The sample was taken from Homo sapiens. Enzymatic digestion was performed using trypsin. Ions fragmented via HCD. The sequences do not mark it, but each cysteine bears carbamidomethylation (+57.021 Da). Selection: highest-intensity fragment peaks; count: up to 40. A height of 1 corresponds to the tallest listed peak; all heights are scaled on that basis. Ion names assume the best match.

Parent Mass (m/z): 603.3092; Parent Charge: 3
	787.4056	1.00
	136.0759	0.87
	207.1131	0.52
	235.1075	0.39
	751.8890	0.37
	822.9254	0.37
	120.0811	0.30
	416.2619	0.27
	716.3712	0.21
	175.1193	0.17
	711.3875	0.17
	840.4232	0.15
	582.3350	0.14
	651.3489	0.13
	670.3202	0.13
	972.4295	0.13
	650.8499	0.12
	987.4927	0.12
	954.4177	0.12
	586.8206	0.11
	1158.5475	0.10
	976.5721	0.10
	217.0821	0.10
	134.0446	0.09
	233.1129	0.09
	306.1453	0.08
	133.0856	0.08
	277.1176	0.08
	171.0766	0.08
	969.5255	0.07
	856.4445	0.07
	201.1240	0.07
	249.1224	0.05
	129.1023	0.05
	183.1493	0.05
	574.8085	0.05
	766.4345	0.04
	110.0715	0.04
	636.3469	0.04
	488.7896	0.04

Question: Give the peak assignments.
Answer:
175.1193,y1 +R
416.2619,y4 +AGI
586.8206,y9²⁺
650.8499,y10²⁺ +Q
716.3712,y11²⁺ +M
751.8890,y12²⁺ +A
787.4056,y13²⁺ +A
822.9254,y14²⁺ +A
235.1075,b2 +YA
306.1453,b3 +A
856.4445,y7-NH3
969.5255,y8-NH3
207.1131,a2
136.0759,imm Y
651.3489,y10²⁺ M+1

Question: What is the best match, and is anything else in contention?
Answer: YAAAMQWLWRDAGIR
Conf.: near certain

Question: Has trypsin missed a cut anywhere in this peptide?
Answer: Cleavage did not occur after R10; the total is 1.

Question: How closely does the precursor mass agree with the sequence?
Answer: The calculated value is m/z 603.3069, and the resulting error is +3.9 ppm.

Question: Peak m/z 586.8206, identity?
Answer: The identity of the m/z 586.8206 peak is y9²⁺: the last 9 residues (WLWRDAGIR), charge 2+.

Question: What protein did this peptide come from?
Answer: Guanine nucleotide-binding protein subunit alpha-15 (GNA15, P30679), residues 131 to 145.